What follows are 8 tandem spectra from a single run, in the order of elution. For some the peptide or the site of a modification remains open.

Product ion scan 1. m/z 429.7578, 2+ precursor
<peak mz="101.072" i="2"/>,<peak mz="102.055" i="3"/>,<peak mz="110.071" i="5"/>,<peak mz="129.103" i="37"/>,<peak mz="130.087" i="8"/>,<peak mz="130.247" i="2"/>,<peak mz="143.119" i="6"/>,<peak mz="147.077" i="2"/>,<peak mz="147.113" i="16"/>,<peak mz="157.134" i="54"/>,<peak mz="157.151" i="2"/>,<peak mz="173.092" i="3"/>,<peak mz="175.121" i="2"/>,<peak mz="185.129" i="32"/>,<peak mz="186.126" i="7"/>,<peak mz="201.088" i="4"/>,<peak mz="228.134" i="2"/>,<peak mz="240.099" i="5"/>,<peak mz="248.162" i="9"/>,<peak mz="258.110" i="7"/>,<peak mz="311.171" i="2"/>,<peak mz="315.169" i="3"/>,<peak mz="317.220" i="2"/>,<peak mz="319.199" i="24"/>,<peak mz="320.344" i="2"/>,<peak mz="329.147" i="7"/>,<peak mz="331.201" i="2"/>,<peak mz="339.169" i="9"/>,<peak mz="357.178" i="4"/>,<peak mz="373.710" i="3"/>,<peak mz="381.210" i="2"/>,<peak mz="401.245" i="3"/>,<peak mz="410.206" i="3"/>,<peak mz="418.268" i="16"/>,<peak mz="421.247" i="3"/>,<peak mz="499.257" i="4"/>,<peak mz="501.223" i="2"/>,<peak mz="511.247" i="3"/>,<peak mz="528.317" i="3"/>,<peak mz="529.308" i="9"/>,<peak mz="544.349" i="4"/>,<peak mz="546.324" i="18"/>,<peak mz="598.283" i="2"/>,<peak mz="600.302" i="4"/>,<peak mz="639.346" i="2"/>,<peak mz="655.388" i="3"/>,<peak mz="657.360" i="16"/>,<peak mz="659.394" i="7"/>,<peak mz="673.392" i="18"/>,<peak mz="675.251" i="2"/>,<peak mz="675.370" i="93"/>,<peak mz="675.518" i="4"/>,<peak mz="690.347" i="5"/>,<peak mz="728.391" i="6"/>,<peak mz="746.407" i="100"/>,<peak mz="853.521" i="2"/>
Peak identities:
- y1, 147.113
- y3, 317.220
- y5, 544.349
- y6, 673.392
- y7++, 401.245
- b2, 186.126
- b3, 315.169
- y1-H2O, 129.103
- y1-NH3, 130.087
- y6-H2O, 655.388
- precursor-NH3++, 421.247
- Imm-E, 102.055
Best candidate: GKELNGLK - medium, 80%
Another precursor seems to contribute: LAEQVATK [z=2] - b2 185.129, y2 248.162, y3 319.199, y4 418.268, y5 546.324, y6 675.370, y7 746.407

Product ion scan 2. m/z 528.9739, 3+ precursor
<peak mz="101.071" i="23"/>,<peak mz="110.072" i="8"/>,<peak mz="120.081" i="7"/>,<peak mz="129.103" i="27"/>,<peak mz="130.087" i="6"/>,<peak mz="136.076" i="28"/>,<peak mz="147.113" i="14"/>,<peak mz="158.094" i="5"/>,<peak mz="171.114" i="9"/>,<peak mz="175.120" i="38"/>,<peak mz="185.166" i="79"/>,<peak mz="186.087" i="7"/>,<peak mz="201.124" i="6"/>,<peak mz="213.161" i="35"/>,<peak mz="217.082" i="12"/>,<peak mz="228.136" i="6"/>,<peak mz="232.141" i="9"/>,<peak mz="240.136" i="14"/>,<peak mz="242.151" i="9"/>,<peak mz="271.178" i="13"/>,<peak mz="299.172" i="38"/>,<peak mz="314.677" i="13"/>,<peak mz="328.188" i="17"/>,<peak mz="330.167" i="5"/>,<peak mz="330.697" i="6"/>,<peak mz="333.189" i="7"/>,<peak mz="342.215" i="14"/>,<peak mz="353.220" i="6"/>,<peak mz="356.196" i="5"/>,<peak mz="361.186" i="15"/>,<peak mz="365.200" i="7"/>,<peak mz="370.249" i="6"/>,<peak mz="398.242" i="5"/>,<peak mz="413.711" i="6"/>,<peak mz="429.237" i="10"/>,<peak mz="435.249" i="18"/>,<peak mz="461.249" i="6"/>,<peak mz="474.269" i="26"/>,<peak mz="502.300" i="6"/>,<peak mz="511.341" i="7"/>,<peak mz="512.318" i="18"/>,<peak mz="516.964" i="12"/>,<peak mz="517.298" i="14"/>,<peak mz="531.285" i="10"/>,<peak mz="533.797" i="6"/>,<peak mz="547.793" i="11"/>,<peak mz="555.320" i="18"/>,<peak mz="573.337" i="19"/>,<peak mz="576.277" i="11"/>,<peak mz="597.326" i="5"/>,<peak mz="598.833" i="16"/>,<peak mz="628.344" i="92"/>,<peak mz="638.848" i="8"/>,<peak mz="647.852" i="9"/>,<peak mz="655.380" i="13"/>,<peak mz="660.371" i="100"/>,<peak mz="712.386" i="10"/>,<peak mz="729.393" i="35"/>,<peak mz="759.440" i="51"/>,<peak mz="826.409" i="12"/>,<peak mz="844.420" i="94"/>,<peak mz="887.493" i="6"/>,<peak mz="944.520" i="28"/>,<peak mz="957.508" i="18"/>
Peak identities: no assignments
Best candidate: unassigned
Several fragments fit a peptide of similar m/z: VLDTPGLADR [z=2] - y1 175.120, b2 213.161, b3 328.188, y3 361.186, b4 429.237, y4 474.269, y5 531.285, y6 628.344, y7 729.393, y8 844.420

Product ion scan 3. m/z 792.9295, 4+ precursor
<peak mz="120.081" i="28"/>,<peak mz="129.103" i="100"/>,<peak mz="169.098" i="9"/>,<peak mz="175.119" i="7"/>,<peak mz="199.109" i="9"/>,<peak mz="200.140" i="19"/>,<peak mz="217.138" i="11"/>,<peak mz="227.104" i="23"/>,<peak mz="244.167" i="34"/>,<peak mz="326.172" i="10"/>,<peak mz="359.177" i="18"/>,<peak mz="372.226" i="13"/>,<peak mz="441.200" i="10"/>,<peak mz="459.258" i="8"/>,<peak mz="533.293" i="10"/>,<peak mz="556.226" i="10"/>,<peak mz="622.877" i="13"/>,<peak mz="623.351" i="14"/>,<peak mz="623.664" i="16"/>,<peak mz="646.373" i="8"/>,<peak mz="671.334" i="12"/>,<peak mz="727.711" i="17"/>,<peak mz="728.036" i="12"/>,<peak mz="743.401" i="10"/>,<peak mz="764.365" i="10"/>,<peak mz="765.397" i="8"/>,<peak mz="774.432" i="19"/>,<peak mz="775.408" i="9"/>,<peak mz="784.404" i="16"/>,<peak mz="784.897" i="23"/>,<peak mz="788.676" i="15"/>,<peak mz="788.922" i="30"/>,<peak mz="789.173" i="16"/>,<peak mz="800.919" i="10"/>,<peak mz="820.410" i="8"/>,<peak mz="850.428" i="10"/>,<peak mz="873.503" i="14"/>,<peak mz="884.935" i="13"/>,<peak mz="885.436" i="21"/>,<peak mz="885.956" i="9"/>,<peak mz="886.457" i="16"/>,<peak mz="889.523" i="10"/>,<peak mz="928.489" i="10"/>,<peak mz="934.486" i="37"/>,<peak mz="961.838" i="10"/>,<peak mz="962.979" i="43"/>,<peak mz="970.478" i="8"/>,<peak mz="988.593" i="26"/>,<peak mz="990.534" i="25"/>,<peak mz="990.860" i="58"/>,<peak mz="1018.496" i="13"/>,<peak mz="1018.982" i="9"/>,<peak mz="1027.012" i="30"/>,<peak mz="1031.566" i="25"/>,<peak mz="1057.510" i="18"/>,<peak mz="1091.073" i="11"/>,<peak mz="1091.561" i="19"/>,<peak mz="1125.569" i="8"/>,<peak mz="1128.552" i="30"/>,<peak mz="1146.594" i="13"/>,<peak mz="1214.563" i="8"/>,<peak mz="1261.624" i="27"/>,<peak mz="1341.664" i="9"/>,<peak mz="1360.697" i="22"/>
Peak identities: no assignments
Best candidate: unidentified

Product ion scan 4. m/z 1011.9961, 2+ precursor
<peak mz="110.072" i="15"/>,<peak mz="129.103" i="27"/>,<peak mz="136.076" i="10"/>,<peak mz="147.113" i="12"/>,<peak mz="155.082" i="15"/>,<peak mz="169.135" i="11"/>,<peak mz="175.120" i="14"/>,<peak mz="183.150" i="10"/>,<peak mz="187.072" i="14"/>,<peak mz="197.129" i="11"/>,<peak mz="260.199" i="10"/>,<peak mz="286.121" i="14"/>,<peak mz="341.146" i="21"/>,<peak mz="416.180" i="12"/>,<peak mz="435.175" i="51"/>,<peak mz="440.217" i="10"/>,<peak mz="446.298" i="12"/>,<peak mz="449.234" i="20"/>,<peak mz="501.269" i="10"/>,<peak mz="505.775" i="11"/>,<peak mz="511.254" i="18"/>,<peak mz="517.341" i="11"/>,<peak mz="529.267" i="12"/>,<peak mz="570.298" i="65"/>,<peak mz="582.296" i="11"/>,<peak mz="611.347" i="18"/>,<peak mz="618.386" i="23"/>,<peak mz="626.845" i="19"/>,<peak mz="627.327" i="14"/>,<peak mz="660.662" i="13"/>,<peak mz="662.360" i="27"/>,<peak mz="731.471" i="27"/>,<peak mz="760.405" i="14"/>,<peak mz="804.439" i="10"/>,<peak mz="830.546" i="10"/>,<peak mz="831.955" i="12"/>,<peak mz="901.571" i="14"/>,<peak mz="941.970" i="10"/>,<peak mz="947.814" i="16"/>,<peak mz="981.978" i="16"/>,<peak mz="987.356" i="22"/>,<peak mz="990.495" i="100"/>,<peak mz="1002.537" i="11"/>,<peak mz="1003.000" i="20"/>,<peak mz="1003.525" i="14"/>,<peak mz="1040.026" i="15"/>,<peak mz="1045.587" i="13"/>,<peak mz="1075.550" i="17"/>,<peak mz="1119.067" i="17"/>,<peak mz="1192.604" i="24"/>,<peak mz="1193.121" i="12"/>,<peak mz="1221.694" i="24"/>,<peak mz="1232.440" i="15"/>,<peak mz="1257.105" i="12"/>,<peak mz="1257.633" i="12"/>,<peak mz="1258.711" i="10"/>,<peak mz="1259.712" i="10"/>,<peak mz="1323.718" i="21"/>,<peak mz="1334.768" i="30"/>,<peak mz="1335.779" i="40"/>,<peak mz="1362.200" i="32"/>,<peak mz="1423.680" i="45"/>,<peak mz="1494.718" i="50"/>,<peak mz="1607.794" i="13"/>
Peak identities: no assignments
Best candidate: unknown

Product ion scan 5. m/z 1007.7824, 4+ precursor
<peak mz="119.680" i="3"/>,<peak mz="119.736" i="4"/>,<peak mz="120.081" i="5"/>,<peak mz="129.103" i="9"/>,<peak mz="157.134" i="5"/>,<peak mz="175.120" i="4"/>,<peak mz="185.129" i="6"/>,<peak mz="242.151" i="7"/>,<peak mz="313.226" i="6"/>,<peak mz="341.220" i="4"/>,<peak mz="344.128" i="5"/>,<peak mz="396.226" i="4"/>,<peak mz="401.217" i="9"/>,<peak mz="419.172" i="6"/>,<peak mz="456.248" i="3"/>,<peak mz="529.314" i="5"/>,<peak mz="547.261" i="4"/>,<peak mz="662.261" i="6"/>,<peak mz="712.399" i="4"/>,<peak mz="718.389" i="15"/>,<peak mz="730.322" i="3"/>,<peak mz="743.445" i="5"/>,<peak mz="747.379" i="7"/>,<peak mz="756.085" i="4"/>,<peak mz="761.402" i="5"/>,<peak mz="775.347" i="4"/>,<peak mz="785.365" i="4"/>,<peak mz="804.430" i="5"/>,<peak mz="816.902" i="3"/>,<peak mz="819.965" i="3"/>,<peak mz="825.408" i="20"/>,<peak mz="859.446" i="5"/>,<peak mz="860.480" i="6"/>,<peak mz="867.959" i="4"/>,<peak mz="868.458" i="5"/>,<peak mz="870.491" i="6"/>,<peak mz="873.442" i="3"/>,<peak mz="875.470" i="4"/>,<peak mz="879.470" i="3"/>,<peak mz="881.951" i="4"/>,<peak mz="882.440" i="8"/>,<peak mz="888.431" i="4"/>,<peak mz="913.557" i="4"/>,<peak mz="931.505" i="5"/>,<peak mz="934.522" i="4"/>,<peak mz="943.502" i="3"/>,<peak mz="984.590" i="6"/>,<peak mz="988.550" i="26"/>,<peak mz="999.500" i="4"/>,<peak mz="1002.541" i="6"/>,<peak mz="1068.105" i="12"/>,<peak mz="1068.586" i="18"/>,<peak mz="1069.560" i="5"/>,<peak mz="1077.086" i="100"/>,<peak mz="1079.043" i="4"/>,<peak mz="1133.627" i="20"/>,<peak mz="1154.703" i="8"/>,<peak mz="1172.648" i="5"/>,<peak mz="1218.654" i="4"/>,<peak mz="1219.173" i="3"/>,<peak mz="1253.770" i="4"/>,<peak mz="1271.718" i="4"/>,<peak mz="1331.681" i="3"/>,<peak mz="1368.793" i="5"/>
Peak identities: no assignments
Best candidate: none found

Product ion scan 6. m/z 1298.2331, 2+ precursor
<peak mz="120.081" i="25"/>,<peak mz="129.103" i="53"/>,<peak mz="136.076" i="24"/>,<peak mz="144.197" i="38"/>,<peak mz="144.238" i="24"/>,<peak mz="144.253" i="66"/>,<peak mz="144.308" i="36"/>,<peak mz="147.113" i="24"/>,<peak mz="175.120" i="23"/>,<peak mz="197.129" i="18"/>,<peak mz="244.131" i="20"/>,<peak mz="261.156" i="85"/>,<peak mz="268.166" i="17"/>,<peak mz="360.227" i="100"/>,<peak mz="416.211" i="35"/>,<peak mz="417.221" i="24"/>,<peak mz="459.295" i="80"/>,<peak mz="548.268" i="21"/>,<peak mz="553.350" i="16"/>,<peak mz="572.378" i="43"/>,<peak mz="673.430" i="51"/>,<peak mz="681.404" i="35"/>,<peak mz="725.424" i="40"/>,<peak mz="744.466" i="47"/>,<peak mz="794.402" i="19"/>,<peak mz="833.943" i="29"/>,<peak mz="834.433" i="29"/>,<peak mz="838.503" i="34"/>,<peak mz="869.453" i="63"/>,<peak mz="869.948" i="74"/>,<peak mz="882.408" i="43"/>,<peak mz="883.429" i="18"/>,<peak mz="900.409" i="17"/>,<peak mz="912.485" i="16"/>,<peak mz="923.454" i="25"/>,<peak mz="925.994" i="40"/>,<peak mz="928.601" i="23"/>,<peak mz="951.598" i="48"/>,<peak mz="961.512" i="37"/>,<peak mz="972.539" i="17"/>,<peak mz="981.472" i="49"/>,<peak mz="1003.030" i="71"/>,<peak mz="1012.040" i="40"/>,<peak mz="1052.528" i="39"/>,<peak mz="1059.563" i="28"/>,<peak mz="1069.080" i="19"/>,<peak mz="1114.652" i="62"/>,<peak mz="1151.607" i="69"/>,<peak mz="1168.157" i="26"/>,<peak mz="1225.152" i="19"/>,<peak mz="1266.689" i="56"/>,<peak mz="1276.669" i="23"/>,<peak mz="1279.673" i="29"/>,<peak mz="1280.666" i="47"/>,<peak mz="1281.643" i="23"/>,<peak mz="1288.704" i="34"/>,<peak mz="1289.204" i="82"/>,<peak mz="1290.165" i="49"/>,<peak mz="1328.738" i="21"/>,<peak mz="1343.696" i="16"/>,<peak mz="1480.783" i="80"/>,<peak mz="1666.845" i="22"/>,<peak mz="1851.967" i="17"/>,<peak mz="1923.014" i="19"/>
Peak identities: no assignments
Best candidate: none found
Several fragments fit a peptide of similar m/z: MQRPLVIIAEDVDGEALATLVVNK [z=2] - y1 147.113, y2 261.156, y3 360.227, y4 459.295, y5 572.378, y7 744.466, y11 1114.652, b11 1266.689, y13 1328.738, b13 1480.783, b15 1666.845

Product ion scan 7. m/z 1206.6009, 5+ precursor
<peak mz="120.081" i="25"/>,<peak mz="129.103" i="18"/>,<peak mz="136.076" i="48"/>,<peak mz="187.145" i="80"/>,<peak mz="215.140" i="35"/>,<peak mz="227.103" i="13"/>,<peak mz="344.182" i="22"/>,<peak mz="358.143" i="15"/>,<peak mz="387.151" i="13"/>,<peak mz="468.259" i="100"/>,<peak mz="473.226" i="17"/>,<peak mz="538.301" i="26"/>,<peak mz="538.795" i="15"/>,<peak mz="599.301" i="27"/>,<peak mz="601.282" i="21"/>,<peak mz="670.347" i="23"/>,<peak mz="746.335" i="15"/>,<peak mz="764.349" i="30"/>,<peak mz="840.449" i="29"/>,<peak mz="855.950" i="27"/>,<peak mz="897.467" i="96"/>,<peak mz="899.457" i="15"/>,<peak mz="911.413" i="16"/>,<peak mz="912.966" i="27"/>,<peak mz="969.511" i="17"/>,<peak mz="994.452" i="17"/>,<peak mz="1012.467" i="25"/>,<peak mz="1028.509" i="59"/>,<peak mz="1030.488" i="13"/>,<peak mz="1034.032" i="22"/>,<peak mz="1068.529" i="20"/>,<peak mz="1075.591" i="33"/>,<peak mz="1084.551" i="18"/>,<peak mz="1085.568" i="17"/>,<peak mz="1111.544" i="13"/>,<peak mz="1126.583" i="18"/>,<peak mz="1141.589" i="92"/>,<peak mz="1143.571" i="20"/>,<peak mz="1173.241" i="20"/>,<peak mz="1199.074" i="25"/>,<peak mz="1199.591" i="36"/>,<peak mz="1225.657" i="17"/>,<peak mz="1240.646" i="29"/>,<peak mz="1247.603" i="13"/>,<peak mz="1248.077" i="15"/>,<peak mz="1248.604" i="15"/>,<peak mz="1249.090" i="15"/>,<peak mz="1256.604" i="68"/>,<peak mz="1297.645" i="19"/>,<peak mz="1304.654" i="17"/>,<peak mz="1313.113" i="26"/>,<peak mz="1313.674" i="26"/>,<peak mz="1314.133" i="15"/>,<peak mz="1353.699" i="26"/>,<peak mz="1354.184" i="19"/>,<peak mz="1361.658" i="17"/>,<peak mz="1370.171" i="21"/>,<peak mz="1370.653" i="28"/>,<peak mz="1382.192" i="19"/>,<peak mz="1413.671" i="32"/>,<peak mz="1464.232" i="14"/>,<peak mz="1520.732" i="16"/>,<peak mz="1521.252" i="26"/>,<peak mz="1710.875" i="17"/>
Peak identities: no assignments
Best candidate: unknown

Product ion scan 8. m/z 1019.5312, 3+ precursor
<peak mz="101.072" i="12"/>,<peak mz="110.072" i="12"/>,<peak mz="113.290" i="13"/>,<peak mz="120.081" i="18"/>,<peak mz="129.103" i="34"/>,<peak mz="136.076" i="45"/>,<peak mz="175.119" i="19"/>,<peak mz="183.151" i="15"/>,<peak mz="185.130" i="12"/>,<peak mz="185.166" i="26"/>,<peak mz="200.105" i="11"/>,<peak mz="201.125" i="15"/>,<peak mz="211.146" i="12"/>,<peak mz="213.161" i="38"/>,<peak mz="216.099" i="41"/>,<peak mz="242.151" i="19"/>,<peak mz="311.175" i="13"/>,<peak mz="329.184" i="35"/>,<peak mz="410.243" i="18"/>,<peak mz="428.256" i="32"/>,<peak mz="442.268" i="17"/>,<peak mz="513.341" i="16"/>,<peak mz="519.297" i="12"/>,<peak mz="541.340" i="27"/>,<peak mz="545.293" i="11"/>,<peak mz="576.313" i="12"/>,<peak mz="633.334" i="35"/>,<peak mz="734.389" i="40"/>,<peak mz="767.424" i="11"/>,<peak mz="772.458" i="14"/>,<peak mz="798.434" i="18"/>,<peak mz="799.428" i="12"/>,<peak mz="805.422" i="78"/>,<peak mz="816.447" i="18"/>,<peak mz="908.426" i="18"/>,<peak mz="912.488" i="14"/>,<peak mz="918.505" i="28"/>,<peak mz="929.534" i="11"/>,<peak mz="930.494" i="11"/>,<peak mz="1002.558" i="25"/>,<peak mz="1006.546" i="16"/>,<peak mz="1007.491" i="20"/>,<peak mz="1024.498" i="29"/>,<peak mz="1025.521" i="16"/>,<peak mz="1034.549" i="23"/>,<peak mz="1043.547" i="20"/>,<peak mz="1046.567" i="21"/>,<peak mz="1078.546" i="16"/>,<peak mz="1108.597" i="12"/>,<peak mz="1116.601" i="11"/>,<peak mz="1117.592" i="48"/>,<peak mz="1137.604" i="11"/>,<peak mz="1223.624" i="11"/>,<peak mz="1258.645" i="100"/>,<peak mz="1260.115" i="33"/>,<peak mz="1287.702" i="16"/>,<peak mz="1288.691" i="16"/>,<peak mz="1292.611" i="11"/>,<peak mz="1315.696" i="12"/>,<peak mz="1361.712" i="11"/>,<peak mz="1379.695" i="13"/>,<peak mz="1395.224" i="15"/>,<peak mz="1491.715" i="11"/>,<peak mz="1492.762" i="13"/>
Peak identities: no assignments
Best candidate: no confident match

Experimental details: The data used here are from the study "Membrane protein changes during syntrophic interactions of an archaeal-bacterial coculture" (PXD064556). Species listed for the study: Nitratidesulfovibrio vulgaris str. Hildenborough and Methanococcus maripaludis S2. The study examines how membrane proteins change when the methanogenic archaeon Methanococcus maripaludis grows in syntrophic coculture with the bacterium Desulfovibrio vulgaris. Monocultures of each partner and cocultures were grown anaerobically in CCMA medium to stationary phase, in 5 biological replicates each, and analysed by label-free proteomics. Cleaved with trypsin. Which instrument and fragmentation? Orbitrap Exploris 480 and HCD.